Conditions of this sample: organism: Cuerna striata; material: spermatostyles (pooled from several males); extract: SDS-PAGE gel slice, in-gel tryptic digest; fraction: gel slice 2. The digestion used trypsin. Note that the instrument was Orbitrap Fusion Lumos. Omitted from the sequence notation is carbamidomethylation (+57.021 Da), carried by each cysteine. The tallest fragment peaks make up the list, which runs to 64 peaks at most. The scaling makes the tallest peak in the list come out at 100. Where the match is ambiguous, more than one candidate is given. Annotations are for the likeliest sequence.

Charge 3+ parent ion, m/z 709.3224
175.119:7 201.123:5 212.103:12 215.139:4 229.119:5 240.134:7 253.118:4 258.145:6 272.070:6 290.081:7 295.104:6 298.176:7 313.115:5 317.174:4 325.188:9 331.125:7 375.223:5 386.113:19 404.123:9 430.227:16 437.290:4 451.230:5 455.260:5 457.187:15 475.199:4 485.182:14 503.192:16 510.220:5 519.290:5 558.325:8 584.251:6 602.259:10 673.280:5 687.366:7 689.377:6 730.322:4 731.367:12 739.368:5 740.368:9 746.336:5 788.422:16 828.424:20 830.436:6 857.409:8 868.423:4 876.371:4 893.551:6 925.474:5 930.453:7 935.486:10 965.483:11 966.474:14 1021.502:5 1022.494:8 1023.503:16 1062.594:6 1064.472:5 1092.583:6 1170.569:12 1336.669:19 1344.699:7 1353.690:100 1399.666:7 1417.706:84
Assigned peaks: [(430.23, "y4"), (558.33, "y5"), (687.37, "y6"), (788.42, "y7"), (935.49, "y8"), (290.08, "b2"), (404.12, "b3"), (503.19, "b4"), (602.26, "b5"), (730.32, "b6"), (201.12, "y2-H2O"), (272.07, "b2-H2O"), (386.11, "b3-H2O"), (485.18, "b4-H2O"), (584.25, "b5-H2O"), (475.20, "a4"), (313.12, "int(QSD-H2O)"), (325.19, "int(PNI)"), (331.13, "int(QSD)")]
Best candidate: ECNVVQSDQMFTEKPNIS (secure)
Error: -0.1 ppm | Intensity explained: 26% | Bond coverage: 10 of 17 | Measured neutral mass: 2124.945 Da | Order taken from the database: E1-C2, S7-M10, P15-S18